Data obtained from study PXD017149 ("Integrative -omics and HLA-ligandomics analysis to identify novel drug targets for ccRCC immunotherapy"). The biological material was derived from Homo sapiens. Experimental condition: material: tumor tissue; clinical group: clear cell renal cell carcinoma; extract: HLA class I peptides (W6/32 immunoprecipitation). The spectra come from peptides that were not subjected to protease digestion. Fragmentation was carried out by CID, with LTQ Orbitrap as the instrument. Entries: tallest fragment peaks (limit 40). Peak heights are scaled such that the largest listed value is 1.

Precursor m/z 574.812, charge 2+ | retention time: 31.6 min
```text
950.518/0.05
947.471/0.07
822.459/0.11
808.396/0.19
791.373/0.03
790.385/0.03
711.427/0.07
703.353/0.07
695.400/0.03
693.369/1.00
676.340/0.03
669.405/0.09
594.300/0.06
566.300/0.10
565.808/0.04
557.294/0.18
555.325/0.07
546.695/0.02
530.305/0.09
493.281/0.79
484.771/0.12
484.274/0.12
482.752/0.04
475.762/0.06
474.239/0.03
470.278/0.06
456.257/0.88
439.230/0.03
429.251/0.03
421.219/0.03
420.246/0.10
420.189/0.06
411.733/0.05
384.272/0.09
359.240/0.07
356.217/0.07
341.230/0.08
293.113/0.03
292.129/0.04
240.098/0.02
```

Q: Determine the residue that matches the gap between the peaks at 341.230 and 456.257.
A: That is a gap of 115.027, so it matches aspartate (D) (residue mass 115.027).

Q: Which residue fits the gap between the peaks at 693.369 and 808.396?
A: Measured gap 115.027 versus residue mass 115.027: a match to aspartate (D).

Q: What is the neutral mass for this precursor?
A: The neutral mass is 1147.609 Da, from (m/z − 1.00728) × 2.

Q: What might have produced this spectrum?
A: ALRDVRQQY (prob. 99%)

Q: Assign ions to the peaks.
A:
ion	m/z
y5	693.369
b4	456.257
y6	808.396
b8 2+	484.274
b7-NH3	822.459
prec-NH3 2+	566.300
b7 2+	420.246
b3	341.230
b5	555.325
b6	711.427
b6 2+	356.217
y7-NH3	947.471
b8-NH3 2+	475.762
y4	594.300
y3-H2O	420.189
b8-NH3	950.518
b7-NH3 2+	411.733
y2-H2O	292.129
prec-H2O 2+	565.808
y7 2+	482.752
y7-NH3 2+	474.239
b4-NH3	439.230
y2-NH3	293.113
y6-NH3	791.373
y6-H2O	790.385
y5-NH3	676.340

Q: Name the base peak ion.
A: m/z 693.369 = y5; the last 5 residues (VRQQY), charge 1+.

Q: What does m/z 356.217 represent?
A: Assignment for m/z 356.217: b6 2+, i.e. the first 6 residues (ALRDVR), charge 2+.

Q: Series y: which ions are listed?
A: y4, y5, y6 and y7.